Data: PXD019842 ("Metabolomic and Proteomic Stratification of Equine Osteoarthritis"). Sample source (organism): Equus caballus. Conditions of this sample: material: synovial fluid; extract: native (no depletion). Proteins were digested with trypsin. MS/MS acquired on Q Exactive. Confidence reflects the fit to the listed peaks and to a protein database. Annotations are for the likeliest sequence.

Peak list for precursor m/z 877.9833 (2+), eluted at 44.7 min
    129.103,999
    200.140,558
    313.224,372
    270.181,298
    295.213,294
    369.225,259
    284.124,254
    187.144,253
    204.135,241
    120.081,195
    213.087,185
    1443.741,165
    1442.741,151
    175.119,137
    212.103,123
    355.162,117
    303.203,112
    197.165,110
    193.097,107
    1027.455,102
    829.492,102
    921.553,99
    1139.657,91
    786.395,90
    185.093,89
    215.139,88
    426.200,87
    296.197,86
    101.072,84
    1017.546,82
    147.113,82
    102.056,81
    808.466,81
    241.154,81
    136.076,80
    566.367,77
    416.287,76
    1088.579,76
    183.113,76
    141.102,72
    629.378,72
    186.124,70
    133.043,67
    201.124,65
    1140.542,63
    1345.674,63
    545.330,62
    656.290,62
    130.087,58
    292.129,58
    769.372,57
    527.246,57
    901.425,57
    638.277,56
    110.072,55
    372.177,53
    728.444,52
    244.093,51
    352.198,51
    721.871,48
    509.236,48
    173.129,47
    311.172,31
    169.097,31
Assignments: 147.113: y_1 | 204.135: y_2 | 303.203: y_3 | 416.287: y_4 | 545.330: y_5 | 1017.546: y_9 | 1088.579: y_10 | 1345.674: y_13 | 1442.741: y_14 | 721.871: y_14++ | 200.140: b_2 | 313.224: b_3 | 129.103: y_1-H2O | 130.087: y_1-NH3 | 186.124: y_2-H2O | 183.113: b_2-NH3 | 295.213: b_3-H2O | 296.197: b_3-NH3 | 270.181: internal-LVG | 284.124: internal-PDA | 355.162: internal-PDAA | 372.177: internal-ELE | 426.200: internal-PDAAA | 527.246: internal-PDAAAT | 102.056: immonium E | 1443.741: y_14 isotope
Top hit: AKLPDAAATELEELVGK (confident, 99%)
Modifications: none | Molecular formula: C77H131N19O27 | Calculated monoisotopic mass: 1753.9462 Da | Explained intensity: 57% | From protein: Vitamin D-binding protein (GC, F6T0P6) | Position in protein: 442-458 | Observed mass: 1753.952 Da
Probably mixed in: VEVRPQVLIQDESPNVTVFIPPR (3+), giving 175.119: y_1 | 369.225: y_3 | 629.378: y_5 | 728.444: y_6 | 808.466: b_7 | 829.492: y_7 | 921.553: b_8 | 1139.657: y_10